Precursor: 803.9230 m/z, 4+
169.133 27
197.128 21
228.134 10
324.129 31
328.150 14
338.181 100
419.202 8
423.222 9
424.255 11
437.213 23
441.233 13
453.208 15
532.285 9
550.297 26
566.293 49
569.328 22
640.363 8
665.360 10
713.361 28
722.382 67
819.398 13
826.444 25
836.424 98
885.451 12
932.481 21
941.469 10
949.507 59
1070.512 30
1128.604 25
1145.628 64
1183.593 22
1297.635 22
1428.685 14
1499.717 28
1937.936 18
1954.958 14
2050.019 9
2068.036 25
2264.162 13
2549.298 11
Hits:
1) EGHILYIDEINMAKPETLPVLNGVLDYR	confident
Calculated monoisotopic mass: 3211.6587 Da | Explained intensity: 94% | Species: Staphylococcus aureus | Measured neutral mass: 3211.663 Da | Stretches of unproven order: E1-H3, K14-T17, P19-V20, Y27-R28
Fragment ions:
169.133 27 PV-CO internal
197.128 21 PV internal
228.134 10 IN internal
324.129 31 b3
328.150 14 PET internal
338.181 100 y2
419.202 8 b4-H2O
423.222 9 unassigned
424.255 11 PVLN internal
437.213 23 b4
441.233 13 PETL internal
453.208 15 y3
532.285 9 b5-H2O
550.297 26 b5
566.293 49 y4
569.328 22 unassigned
640.363 8 unassigned
665.360 10 y5
713.361 28 b6
722.382 67 y6
819.398 13 y7-NH3
826.444 25 b7
836.424 98 y7
885.451 12 unassigned
932.481 21 y8-NH3
941.469 10 b8
949.507 59 y8
1070.512 30 b9
1128.604 25 y10-NH3
1145.628 64 y10
1183.593 22 b10
1297.635 22 b11
1428.685 14 b12
1499.717 28 b13
1937.936 18 b17-NH3
1954.958 14 b17
2050.019 9 b18-H2O
2068.036 25 b18
2264.162 13 b20
2549.298 11 unassigned

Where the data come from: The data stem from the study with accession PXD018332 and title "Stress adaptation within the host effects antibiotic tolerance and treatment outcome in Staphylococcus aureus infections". The material is from Staphylococcus aureus. Recorded for this sample: extract: insoluble protein fraction, trypsin digest. Proteolytic enzyme: trypsin. The data come from Q Exactive.